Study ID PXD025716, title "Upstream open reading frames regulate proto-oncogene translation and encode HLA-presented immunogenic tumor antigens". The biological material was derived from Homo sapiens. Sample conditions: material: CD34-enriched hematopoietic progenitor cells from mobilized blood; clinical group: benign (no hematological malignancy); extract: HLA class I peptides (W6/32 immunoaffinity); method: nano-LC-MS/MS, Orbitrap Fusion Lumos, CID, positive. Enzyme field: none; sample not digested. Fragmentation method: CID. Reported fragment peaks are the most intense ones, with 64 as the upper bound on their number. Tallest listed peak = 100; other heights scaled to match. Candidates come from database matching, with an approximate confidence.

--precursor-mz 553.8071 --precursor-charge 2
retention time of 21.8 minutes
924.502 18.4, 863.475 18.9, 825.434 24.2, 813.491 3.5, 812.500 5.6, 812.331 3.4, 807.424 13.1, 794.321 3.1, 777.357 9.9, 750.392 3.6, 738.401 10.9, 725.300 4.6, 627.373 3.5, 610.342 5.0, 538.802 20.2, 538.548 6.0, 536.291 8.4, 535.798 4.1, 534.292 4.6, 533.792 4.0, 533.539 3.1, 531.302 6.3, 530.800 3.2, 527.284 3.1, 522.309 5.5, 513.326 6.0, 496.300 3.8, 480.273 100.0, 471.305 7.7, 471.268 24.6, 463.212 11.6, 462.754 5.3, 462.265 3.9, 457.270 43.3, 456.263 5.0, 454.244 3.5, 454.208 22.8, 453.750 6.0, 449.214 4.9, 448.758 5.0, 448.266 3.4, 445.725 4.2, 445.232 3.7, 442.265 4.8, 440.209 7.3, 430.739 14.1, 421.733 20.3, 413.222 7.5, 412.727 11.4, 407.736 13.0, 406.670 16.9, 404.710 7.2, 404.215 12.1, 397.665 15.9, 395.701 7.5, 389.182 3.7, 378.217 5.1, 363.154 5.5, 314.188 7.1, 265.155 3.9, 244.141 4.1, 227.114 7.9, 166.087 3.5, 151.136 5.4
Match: SRLRNQSVF
Posterior probability: 0.99
Other contenders: -
Modified residues: none | Theoretical neutral mass: 1105.5992 Da | Bond coverage: 7 of 8 | Organism: Homo sapiens | Observed mass: 1105.600 Da | Residues whose order the peaks leave open: S1-R2
Explained peaks:
924.502 18.4 [b(8)-NH3], 863.475 18.9 [y(7)], 825.434 24.2 [b(7)-NH3], 813.491 3.5 [n/a], 812.500 5.6 [n/a], 812.331 3.4 [n/a], 807.424 13.1 [n/a], 794.321 3.1 [n/a], 777.357 9.9 [n/a], 750.392 3.6 [y(6)], 738.401 10.9 [b(6)-NH3], 725.300 4.6 [n/a], 627.373 3.5 [b(5)], 610.342 5.0 [b(5)-NH3], 538.802 20.2 [n/a], 538.548 6.0 [n/a], 536.291 8.4 [n/a], 535.798 4.1 [n/a], 534.292 4.6 [n/a], 533.792 4.0 [n/a], 533.539 3.1 [n/a], 531.302 6.3 [n/a], 530.800 3.2 [n/a], 527.284 3.1 [n/a], 522.309 5.5 [n/a], 513.326 6.0 [b(4)], 496.300 3.8 [b(4)-NH3], 480.273 100.0 [n/a], 471.305 7.7 [n/a], 471.268 24.6 [b(8) 2+], 463.212 11.6 [n/a], 462.754 5.3 [b(8)-NH3 2+], 462.265 3.9 [b(8)-H2O 2+], 457.270 43.3 [n/a], 456.263 5.0 [n/a], 454.244 3.5 [n/a], 454.208 22.8 [n/a], 453.750 6.0 [n/a], 449.214 4.9 [n/a], 448.758 5.0 [n/a], 448.266 3.4 [n/a], 445.725 4.2 [n/a], 445.232 3.7 [n/a], 442.265 4.8 [n/a], 440.209 7.3 [n/a], 430.739 14.1 [n/a], 421.733 20.3 [b(7) 2+], 413.222 7.5 [b(7)-NH3 2+], 412.727 11.4 [b(7)-H2O 2+], 407.736 13.0 [n/a], 406.670 16.9 [n/a], 404.710 7.2 [n/a], 404.215 12.1 [n/a], 397.665 15.9 [n/a], 395.701 7.5 [n/a], 389.182 3.7 [n/a], 378.217 5.1 [b(6) 2+], 363.154 5.5 [n/a], 314.188 7.1 [b(5) 2+], 265.155 3.9 [y(2)], 244.141 4.1 [b(2)], 227.114 7.9 [b(2)-NH3], 166.087 3.5 [y(1)], 151.136 5.4 [n/a]